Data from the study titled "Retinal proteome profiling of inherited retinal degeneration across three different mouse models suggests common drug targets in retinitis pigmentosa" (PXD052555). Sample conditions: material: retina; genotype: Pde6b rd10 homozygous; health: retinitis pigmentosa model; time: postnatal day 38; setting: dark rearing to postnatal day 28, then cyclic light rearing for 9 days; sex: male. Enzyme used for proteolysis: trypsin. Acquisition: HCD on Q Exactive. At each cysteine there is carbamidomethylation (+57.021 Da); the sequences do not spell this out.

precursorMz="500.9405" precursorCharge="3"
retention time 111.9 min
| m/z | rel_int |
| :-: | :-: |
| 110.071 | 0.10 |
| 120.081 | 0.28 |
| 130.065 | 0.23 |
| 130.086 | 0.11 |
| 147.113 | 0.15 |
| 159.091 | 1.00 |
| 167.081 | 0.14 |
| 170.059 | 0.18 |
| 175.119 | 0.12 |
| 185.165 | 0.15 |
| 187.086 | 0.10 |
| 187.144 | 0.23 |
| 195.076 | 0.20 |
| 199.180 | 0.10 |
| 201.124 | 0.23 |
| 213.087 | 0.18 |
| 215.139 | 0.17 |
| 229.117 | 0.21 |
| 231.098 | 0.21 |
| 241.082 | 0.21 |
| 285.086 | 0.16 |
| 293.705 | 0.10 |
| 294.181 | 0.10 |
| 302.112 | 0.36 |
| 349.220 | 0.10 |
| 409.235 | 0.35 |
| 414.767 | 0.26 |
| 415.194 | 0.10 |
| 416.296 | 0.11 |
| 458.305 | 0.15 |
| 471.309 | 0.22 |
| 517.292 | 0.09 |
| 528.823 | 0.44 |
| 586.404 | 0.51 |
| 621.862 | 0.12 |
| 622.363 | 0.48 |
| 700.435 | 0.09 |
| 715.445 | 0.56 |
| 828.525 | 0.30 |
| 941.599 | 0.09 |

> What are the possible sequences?
EEWDIIEGLIRK
Chance of being right: 0.99
Other contenders: -

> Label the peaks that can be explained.
147.113 = y1, 416.296 = y3, 586.404 = y5, 293.705 = y5++, 715.445 = y6, 828.525 = y7, 414.767 = y7++, 471.309 = y8++, 528.823 = y9++, 621.862 = y10++, 130.086 = y1-NH3, 349.220 = y6-H2O++, 241.082 = b2-H2O, 231.098 = a2, 201.124 = int. DI-CO, 229.117 = int. DI, 302.112 = int. WD, 415.194 = int. WDI, 159.091 = immonium W